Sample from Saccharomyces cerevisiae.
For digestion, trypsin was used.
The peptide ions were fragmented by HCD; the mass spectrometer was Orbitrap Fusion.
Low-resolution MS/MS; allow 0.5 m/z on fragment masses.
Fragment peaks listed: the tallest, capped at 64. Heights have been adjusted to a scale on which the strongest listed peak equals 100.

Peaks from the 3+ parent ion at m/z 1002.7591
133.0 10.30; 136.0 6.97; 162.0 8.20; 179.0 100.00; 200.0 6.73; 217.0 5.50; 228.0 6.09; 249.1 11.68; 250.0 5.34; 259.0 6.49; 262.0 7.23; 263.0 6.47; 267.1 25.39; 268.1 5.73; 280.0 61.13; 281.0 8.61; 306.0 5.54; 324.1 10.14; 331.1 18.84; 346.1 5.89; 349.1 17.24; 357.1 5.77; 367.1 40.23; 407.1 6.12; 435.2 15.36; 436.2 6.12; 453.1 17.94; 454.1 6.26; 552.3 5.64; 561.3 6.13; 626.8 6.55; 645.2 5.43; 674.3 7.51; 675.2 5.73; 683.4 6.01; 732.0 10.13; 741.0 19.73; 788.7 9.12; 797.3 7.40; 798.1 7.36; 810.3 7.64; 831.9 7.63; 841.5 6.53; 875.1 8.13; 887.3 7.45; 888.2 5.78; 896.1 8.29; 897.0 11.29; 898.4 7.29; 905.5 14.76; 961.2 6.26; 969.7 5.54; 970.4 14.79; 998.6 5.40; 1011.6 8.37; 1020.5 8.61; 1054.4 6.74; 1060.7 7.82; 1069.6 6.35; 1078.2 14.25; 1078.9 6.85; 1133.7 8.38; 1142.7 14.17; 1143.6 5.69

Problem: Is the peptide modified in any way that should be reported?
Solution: Yes. The peptide carries the following: carbamidomethylation on C26.

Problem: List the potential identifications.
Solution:
1) EHGEPLFSSHMLDLSEETDEENISTC[Carbamidomethyl] 99%

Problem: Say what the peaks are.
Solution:
179.0  y1
280.0  y2
367.1  y3
267.1  b2
741.0  b13++
453.1  b4
349.1  y3-H2O
435.2  b4-H2O
905.5  b16++
1078.2  b19++
1142.7  b20++
249.1  b2-H2O
324.1  b3
732.0  b13-H2O++
1020.5  b18++
1133.7  b20-H2O++
1011.6  b18-H2O++
810.3  b7
831.9  b15-H2O++
797.3  b14++
262.0  y2-H2O
626.8  b11++
454.1  b4 iso1
436.2  b4-H2O iso1
683.4  b12++
306.0  b3-H2O
645.2  b6-H2O